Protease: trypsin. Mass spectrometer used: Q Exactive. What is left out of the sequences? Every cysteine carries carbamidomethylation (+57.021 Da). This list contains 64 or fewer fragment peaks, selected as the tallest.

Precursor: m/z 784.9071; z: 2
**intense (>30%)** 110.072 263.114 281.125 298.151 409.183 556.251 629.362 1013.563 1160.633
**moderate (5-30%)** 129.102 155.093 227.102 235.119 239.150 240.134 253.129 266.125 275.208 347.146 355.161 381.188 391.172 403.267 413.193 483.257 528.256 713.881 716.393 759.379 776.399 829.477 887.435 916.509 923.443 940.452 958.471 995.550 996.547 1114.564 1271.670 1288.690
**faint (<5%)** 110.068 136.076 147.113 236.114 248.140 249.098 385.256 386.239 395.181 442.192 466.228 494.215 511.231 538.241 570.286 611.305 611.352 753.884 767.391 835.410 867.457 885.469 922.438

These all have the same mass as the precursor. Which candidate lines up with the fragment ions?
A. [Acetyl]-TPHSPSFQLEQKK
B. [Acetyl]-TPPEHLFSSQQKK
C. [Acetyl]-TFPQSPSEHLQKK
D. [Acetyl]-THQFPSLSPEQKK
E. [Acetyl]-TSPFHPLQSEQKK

[Acetyl]-THQFPSLSPEQKK, choice D. Ion matches (b and y): 3 for A, 3 for B, 3 for C, 14 for D and 3 for E.

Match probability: 0.99
What each peak is: 110.072 (H immonium) | 129.102 (y1-H2O) | 147.113 (y1) | 227.102 (internal-PE) | 253.129 (a2) | 263.114 (b2-H2O) | 266.125 (internal-HQ) | 275.208 (y2) | 281.125 (b2) | 355.161 (internal-PEQ) | 381.188 (a3) | 385.256 (y3-H2O) | 386.239 (y3-NH3) | 391.172 (b3-H2O) | 403.267 (y3) | 409.183 (b3) | 413.193 (internal-HQF) | 442.192 (internal-SPEQ) | 483.257 (internal-PEQK) | 528.256 (a4) | 538.241 (b4-H2O) | 556.251 (b4) | 611.305 (internal-PSLSPE) | 611.352 (y5-H2O) | 629.362 (y5) | 716.393 (y6) | 776.399 (precursor-NH3++) | 829.477 (y7) | 835.410 (b7-H2O) | 916.509 (y8) | 922.438 (b8-H2O) | 940.452 (b8) | 995.550 (y9-H2O) | 1013.563 (y9) | 1160.633 (y10) | 1271.670 (y11-NH3) | 1288.690 (y11)